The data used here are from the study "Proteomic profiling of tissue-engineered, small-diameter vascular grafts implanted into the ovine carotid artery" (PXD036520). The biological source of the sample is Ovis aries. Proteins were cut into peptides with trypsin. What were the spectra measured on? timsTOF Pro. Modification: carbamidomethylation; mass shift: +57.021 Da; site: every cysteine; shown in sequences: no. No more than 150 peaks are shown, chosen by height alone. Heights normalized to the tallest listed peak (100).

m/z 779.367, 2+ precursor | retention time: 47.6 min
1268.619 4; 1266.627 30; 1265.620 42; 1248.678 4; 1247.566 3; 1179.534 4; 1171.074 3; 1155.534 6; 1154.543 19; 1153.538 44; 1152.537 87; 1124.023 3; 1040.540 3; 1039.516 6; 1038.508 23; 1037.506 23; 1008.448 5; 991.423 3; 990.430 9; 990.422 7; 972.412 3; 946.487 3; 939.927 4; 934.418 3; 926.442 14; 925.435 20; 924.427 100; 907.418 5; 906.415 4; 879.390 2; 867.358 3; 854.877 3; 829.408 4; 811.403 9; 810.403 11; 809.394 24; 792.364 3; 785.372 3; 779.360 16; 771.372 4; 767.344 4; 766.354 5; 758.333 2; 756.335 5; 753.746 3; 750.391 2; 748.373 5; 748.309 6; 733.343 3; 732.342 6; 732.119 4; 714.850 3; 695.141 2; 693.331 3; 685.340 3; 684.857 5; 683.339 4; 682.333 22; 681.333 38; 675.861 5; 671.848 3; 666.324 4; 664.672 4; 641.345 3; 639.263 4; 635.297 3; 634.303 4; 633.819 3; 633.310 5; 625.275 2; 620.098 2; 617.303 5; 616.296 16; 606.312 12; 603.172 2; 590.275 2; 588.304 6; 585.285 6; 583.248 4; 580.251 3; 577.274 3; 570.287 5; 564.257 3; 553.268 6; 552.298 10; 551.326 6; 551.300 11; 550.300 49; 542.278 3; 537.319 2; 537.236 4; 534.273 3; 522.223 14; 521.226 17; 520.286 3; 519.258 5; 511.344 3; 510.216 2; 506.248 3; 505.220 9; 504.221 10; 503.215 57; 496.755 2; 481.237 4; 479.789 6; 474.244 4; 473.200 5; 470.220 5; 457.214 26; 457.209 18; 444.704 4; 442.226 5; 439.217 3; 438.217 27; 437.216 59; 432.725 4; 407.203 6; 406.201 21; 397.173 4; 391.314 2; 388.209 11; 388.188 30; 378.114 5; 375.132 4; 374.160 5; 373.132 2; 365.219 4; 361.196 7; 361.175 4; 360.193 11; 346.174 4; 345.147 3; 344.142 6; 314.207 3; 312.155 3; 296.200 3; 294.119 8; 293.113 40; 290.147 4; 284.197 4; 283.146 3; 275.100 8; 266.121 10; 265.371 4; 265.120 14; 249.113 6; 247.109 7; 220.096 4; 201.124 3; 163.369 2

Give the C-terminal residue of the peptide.
R, arginine.

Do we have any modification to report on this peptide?
Modifications to report: none.

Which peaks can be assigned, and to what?
y2 290.147; y3 437.216; y4 550.300; y5 681.333; y6 809.394; y7 924.427; y8 1037.506; y8^2+ 519.258; y9 1152.537; y10 1265.620; y10^2+ 633.310; y11^2+ 714.850; b2 293.113; b3 406.201; b4 521.226; b5 634.303; b8 1008.448; y6-NH3 792.364; y7-H2O 906.415; b2-H2O 275.100; b3-H2O 388.188; b4-H2O 503.215; b5-H2O 616.296; b8-H2O 990.422; a2 265.120; a5 606.312; internal DQM 375.132; b2 13C 294.119; b3 13C 407.203; y3 13C 438.217; y3 13C2 439.217; b4-H2O 13C 504.221; y4 13C 551.300; b5-H2O 13C 617.303; y5 13C 682.333; y5 13C2 683.339; y6 13C 810.403; y6 13C2 811.403; y7 13C 925.435; y7 13C2 926.442; b8-H2O 13C 991.423; y8 13C 1038.508; y8 13C2 1039.516; y9 13C 1153.538; y9 13C2 1154.543; y10 13C 1266.627

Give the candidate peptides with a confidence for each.
EYLDIDQMIFDR
Probability: 0.99

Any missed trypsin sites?
It has none.

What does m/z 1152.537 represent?
m/z 1152.537: y9, the last 9 residues (DIDQMIFDR), charge 1+.

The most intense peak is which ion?
The ion y7 gives the peak at m/z 924.427; it corresponds to the last 7 residues (DQMIFDR), charge 1+.

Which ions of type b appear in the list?
b2, b3, b4, b5 and b8.